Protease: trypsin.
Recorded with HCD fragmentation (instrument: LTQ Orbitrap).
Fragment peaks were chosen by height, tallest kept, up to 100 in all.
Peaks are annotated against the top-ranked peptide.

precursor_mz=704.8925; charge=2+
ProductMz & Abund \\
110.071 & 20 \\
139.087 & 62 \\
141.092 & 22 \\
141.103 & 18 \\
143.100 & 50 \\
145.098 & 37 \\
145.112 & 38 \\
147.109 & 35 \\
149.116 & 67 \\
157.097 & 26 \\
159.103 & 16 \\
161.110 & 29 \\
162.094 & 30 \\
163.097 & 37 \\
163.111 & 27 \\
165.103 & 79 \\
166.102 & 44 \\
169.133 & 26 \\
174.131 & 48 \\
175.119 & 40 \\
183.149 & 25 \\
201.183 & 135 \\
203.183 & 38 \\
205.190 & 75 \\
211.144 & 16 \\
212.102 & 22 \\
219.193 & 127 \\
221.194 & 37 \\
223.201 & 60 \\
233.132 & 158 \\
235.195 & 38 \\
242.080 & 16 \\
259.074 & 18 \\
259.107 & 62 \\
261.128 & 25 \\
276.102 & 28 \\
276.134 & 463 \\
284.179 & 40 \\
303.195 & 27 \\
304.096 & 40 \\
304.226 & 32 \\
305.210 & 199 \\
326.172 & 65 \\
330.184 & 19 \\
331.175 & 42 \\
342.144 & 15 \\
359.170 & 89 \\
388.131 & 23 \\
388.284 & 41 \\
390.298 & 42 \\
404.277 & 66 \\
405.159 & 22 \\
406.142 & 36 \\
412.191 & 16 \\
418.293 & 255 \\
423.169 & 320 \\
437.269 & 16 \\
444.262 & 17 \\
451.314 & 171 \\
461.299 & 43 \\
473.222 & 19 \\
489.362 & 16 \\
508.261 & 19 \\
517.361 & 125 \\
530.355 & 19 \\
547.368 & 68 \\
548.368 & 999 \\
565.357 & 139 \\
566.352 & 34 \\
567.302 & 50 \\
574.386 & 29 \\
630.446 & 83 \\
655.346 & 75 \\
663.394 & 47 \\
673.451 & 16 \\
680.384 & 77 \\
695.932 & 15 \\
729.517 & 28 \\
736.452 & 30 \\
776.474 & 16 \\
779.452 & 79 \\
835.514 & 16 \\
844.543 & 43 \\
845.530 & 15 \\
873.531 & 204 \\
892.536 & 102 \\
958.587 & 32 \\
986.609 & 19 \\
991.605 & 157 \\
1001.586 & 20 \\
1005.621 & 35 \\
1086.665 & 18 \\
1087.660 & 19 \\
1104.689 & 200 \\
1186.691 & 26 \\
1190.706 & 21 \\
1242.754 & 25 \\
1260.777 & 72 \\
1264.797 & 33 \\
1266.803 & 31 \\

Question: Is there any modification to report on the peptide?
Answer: Yes, report oxidation on M3 and an iTRAQ 8-plex tag on K9.

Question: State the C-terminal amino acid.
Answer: K, that is, lysine.

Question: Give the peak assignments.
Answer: 259.11 b2-NH3+, 276.13 b2+, 305.21 cleaved tag, 326.17 internal PLD, 359.17 b3-CH4SO+, 405.16 b3-H2O+, 406.14 b3-NH3+, 423.17 b3+, 437.27 y5++, 451.31 y1+, 530.36 y2-H2O+, 548.37 y2+, 663.39 y3+, 776.47 y4+, 873.53 y5+, 986.61 y6+

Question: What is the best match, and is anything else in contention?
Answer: FQM[+15.9949]IPLDPK[+304.2054]
Reliability: 99%

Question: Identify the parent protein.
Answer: Thrombospondin-1 (THBS1, Q28178), residues 960 to 968.

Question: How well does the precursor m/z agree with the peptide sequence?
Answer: m/z calculated: 704.8942. Resulting error: -2.4 ppm.

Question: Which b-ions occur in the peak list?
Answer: b2 and b3.

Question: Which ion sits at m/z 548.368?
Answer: At m/z 548.368 the ion is y2+, which denotes the last 2 residues (PK), charge 1+.